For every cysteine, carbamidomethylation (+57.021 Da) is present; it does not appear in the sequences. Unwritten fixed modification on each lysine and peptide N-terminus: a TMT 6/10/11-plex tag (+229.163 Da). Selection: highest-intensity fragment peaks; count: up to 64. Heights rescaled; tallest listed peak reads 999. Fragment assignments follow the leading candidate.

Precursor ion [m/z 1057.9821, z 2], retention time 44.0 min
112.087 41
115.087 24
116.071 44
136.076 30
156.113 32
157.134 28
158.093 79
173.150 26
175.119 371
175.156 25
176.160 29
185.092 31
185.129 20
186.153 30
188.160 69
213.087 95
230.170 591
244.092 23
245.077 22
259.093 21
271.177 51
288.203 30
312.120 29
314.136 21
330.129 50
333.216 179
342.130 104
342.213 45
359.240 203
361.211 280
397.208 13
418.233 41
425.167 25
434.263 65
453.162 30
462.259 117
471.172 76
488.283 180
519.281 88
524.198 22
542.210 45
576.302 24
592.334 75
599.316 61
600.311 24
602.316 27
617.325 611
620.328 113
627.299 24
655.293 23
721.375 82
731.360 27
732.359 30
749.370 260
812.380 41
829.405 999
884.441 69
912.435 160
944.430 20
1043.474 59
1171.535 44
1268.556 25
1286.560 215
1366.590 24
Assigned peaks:
y7 829.405
y5 617.325
whole tag 230.170
y1 175.119
b1 361.211
b5 749.370
b9 1286.560
y3 359.240
y4 488.283
a1 333.216
b6 912.435
b2 462.259
b4 620.328
internal PDE 342.130
internal DP 213.087
b3 519.281
a5 721.375
y1-NH3 158.093
internal PDEE 471.172
a4 592.334
a6 884.441
a2 434.263
y5-H2O 599.316
b7 1043.474
y2-NH3 271.177
internal EEA 330.129
internal PDEEA 542.210
y3-NH3 342.213
b8 1171.535
Imm-R-NH3 112.087
y7-NH3 812.380
internal DP-CO 185.092
y6 732.359
y2 288.203
Imm-Y 136.076
internal EEA-H2O 312.120
internal AL-CO 157.134
b4-H2O 602.316
b5-H2O 731.360
b9-H2O 1268.556
y11 1366.590
internal QD 244.092
internal PDEEAL 655.293
internal DE 245.077
internal EE 259.093
internal AL 185.129
y8 944.430
Rank 1: MTGTEYMQDPDEEALR
Estimated confidence: high, 99%
Runners-up: none found
Modified residues: only the fixed ones
Precursor mass error: -0.1 ppm
Bonds covered: 15 of 15
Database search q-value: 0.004
Species: Mus musculus
Termini: one end was not made by the enzyme
Residues whose order the peaks leave open: none

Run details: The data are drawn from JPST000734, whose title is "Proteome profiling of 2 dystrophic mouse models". The specimen is from Mus musculus. Recorded for this sample: strain: C57BL/6 background; material: tibialis anterior muscle; health: mixed: healthy and Duchenne muscular dystrophy models; multiplexed genotypes: wild type, mdx, mdx52 (3 mice each); fraction: IEF fraction 07. The protease used was trypsin. The mass spectrometer used was Q Exactive, with HCD as the fragmentation method.